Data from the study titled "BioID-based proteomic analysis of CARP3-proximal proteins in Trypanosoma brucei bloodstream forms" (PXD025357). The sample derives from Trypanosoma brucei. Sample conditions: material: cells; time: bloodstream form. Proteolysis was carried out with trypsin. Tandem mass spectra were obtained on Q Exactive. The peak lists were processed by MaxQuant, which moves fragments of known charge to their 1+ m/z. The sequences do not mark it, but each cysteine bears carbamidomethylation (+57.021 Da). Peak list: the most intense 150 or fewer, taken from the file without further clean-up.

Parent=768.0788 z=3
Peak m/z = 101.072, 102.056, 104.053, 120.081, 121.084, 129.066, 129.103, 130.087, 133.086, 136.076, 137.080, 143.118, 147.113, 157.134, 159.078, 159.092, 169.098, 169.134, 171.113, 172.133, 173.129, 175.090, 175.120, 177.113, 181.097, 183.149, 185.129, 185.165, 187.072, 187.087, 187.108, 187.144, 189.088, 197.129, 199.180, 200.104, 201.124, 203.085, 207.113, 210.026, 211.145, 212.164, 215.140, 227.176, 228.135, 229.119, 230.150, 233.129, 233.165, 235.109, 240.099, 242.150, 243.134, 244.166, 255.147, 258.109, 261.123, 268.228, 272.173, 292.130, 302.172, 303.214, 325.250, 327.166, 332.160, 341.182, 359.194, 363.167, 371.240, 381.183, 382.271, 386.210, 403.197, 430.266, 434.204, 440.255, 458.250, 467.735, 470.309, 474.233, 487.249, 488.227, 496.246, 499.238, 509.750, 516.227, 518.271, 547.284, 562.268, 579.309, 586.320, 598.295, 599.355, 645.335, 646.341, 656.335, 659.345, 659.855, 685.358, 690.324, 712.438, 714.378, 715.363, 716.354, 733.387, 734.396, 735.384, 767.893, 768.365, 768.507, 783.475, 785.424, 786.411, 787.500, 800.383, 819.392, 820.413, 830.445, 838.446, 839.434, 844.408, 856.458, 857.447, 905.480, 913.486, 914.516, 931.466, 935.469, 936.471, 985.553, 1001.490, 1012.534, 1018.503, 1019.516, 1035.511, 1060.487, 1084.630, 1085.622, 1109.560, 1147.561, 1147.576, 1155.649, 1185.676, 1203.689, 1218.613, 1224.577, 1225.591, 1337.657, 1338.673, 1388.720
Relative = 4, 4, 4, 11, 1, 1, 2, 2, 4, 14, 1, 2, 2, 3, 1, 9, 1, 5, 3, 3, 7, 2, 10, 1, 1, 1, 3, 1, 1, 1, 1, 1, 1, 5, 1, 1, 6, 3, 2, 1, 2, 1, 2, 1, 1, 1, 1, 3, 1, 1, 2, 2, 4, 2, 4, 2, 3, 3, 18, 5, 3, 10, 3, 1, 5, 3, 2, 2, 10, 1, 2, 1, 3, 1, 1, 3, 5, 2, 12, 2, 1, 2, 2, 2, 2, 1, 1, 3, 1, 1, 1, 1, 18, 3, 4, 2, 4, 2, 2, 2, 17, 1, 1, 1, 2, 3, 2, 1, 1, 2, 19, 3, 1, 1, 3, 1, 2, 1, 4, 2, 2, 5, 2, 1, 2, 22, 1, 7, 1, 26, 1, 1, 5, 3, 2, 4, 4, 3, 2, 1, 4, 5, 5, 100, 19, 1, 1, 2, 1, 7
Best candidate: SITGVQQAAYQAVAMALEVVPR (prob. 0.99)
Formula: C101H168N28O31S | Monoisotopic mass: 2301.2151 Da | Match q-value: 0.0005 | Protein match: T-complex protein 1 subunit gamma (Tb08.28L1.90, Q57YZ8) | Position in protein: 429-450 | Protein's organism: Trypanosoma brucei | Measured neutral mass: 2301.215 Da | Stretches of unproven order: S1-I2, V5-Q6, Y10-Q11
Peaks accounted for: 985.553: y9; 914.516: y8; 783.475: y7; 1218.613: b12; 272.173: y2; 599.355: y5; 712.438: y6; 136.076: imm Y; 470.309: y4; 175.120: y1; 371.240: y3; 1388.720: b14; 173.129: a2; 201.124: b2; 197.129: internal VP; 856.458: b9; 1155.649: y11; 169.134: internal VP-CO; 292.130: internal YQ; 1147.576: b11; 1084.630: y10; 255.147: y2-NH3; 104.053: imm M; 243.134: internal LE; 101.072: imm Q; 102.056: imm E; 838.446: b9-H2O; 440.255: b5-H2O; 157.134: internal AL-CO; 203.085: internal AM; 185.129: internal AL; 341.182: b4-H2O; 302.172: b3; 171.113: internal AV; 785.424: b8; 363.167: internal AYQ; 207.113: internal AY-CO; 839.434: b9-NH3; 359.194: b4; 215.140: internal IT; 175.090: internal AM-CO; 143.118: internal AV-CO; 242.150: internal AVA; 586.320: b6; 137.080: imm Y 13C; 235.109: internal AY; 159.078: internal TG; 200.104: internal QA; 228.135: internal VQ; 229.119: internal EV; 187.144: internal IT-CO; 786.411: y15-NH3^2; 434.204: internal QAAY; 714.378: b7